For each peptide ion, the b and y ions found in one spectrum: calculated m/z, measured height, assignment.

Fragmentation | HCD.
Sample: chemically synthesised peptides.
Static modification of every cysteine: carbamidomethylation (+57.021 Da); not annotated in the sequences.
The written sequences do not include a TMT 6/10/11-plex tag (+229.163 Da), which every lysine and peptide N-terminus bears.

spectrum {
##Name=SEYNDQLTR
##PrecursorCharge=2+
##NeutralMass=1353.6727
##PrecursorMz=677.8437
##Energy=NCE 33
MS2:
mass=175.119, height=320 (y1)
mass=276.167, height=60 (y2)
mass=317.202, height=120 (b1)
mass=389.251, height=40 (y3)
mass=446.245, height=220 (b2)
mass=517.309, height=970 (y4)
mass=609.308, height=150 (b3)
mass=632.336, height=50 (y5)
mass=723.351, height=150 (b4)
mass=746.379, height=50 (y6)
mass=838.378, height=1000 (b5)
mass=909.442, height=170 (y7)
mass=966.437, height=400 (b6)
mass=1038.485, height=110 (y8)
mass=1079.521, height=160 (b7)
mass=1180.568, height=140 (b8)
}

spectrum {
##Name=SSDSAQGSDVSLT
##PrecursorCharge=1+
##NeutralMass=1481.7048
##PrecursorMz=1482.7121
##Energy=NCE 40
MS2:
mass=317.202, height=180 (b1)
mass=404.234, height=120 (b2)
mass=519.261, height=1000 (b3)
mass=606.293, height=400 (b4)
mass=677.330, height=200 (b5)
mass=805.389, height=140 (b6)
mass=862.410, height=60 (b7)
mass=949.442, height=30 (b8)
mass=1064.469, height=200 (b9)
mass=1163.538, height=10 (b10)
}

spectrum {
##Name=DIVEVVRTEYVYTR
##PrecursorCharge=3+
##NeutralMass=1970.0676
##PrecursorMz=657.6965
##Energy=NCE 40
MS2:
mass=175.119, height=950 (y1)
mass=276.167, height=90 (y2)
mass=345.197, height=450 (b1)
mass=439.230, height=140 (y3)
mass=458.281, height=490 (b2)
mass=520.819, height=100 (b7 2+)
mass=538.298, height=100 (y4)
mass=544.280, height=30 (y8 2+)
mass=557.350, height=510 (b3)
mass=635.864, height=570 (b9 2+)
mass=643.349, height=290 (y10 2+)
mass=686.392, height=1000 (b4)
mass=701.362, height=280 (y5)
mass=707.870, height=40 (y11 2+)
mass=717.396, height=430 (b10 2+)
mass=766.930, height=200 (b11 2+)
mass=785.461, height=410 (b5)
mass=813.946, height=320 (y13 2+)
mass=830.404, height=170 (y6)
mass=848.461, height=120 (b12 2+)
mass=884.529, height=120 (b6)
mass=898.985, height=80 (b13 2+)
mass=931.452, height=370 (y7)
mass=1270.720, height=50 (b9)
}

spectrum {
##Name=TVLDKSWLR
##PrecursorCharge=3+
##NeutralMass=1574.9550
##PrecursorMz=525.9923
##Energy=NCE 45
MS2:
mass=175.119, height=1000 (y1)
mass=288.203, height=90 (y2)
mass=331.218, height=340 (b1)
mass=430.286, height=330 (b2)
mass=459.790, height=260 (y5 2+)
mass=474.282, height=70 (y3)
mass=508.331, height=250 (b5 2+)
mass=517.303, height=30 (y6 2+)
mass=543.370, height=150 (b3)
mass=551.847, height=310 (b6 2+)
mass=561.314, height=100 (y4)
mass=573.845, height=60 (y7 2+)
mass=623.379, height=70 (y8 2+)
mass=644.887, height=40 (b7 2+)
mass=658.397, height=460 (b4)
mass=701.429, height=80 (b8 2+)
mass=918.572, height=70 (y5)
mass=1033.599, height=20 (y6)
mass=1146.683, height=40 (y7)
}

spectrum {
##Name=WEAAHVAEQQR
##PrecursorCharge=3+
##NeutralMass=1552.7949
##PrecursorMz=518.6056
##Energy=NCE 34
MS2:
mass=175.119, height=80 (y1)
mass=303.178, height=20 (y2)
mass=412.716, height=1000 (b5 2+)
mass=416.250, height=30 (b1)
mass=431.236, height=90 (y3)
mass=434.225, height=190 (y7 2+)
mass=462.250, height=130 (b6 2+)
mass=469.744, height=10 (y8 2+)
mass=497.769, height=60 (b7 2+)
mass=505.262, height=20 (y9 2+)
mass=545.292, height=70 (b2)
mass=560.279, height=110 (y4)
mass=562.290, height=30 (b8 2+)
mass=616.329, height=140 (b3)
mass=626.320, height=10 (b9 2+)
mass=631.316, height=500 (y5)
mass=687.366, height=470 (b4)
mass=730.384, height=250 (y6)
mass=824.425, height=30 (b5)
mass=867.443, height=20 (y7)
}

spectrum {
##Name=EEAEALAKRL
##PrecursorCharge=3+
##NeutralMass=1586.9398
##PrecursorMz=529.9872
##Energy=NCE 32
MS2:
mass=288.203, height=20 (y2)
mass=358.753, height=30 (y4 2+)
mass=359.213, height=70 (b1)
mass=415.295, height=20 (y5 2+)
mass=450.813, height=1000 (y6 2+)
mass=488.255, height=140 (b2)
mass=515.335, height=40 (y7 2+)
mass=550.853, height=200 (y8 2+)
mass=559.292, height=90 (b3)
mass=615.374, height=110 (y9 2+)
mass=650.879, height=110 (b8 2+)
mass=688.335, height=350 (b4)
mass=759.372, height=190 (b5)
mass=872.456, height=30 (b6)
}

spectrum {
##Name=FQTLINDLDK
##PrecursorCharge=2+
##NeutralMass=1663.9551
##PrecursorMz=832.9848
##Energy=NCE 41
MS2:
mass=376.276, height=1000 (y1)
mass=377.239, height=540 (b1)
mass=491.303, height=200 (y2)
mass=505.297, height=630 (b2)
mass=604.387, height=360 (y3)
mass=606.345, height=710 (b3)
mass=719.429, height=580 (b4)
mass=832.513, height=170 (b5)
mass=833.457, height=340 (y5)
mass=946.556, height=180 (b6)
mass=1059.625, height=50 (y7)
mass=1061.583, height=180 (b7)
mass=1160.672, height=40 (y8)
mass=1174.667, height=10 (b8)
mass=1288.731, height=20 (y9)
mass=1289.694, height=50 (b9)
}

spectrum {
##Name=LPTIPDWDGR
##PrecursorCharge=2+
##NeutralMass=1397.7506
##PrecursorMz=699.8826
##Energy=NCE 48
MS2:
mass=175.119, height=140 (y1)
mass=232.140, height=1000 (y2)
mass=343.254, height=370 (b1)
mass=347.167, height=50 (y3)
mass=440.307, height=40 (b2)
mass=533.247, height=250 (y4)
mass=541.355, height=110 (b3)
mass=648.274, height=10 (y5)
mass=654.439, height=60 (b4)
mass=745.326, height=50 (y6)
mass=1056.511, height=40 (y9)
}